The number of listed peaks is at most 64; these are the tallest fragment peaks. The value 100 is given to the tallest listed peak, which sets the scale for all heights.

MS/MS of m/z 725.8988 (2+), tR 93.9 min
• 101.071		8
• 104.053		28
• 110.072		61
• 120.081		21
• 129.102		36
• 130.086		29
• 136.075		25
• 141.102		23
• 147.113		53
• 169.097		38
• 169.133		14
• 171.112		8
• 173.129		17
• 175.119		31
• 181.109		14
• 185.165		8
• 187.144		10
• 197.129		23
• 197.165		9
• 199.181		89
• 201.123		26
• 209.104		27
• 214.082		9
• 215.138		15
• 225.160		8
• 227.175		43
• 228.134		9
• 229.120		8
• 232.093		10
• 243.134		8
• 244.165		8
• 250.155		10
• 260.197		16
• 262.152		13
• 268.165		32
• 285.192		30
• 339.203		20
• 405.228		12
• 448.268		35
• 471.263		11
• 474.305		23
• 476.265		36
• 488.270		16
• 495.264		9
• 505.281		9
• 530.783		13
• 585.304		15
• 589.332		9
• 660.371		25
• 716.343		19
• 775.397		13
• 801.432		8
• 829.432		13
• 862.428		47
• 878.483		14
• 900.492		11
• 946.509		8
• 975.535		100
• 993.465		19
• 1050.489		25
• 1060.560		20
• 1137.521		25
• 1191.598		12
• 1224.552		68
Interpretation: APVAHPPYINMIK, probability 0.99
Modifications: none
Error: +1.9 ppm
Intensity explained: 48%
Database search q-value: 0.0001
Source protein: Histone 24 (his-24, P10771)
Location: 34-46
Species: Caenorhabditis elegans
Observed mass: 1449.783 Da
Ions assigned:
Imm-M	104.05
Imm-H	110.07
y1-H2O	129.10
y1-NH3	130.09
Imm-Y	136.08
a2	141.10
y1	147.11
b2	169.10
b3-H2O	250.16
y2	260.20
b3	268.17
b4	339.20
internal PVAH	405.23
a5	448.27
internal PPYI	471.26
b5	476.27
y8^2+	488.27
y4	505.28
b10^2+	530.78
internal PPYIN	585.30
internal PPYINM	716.34
y7	878.48
b9	946.51
y8	975.54
b10	1060.56
b11	1191.60

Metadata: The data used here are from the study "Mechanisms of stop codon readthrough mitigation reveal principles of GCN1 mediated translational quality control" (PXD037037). The study covers Caenorhabditis elegans and Homo sapiens. Digestion was done with trypsin. Run on Q Exactive HF, fragmented with HCD.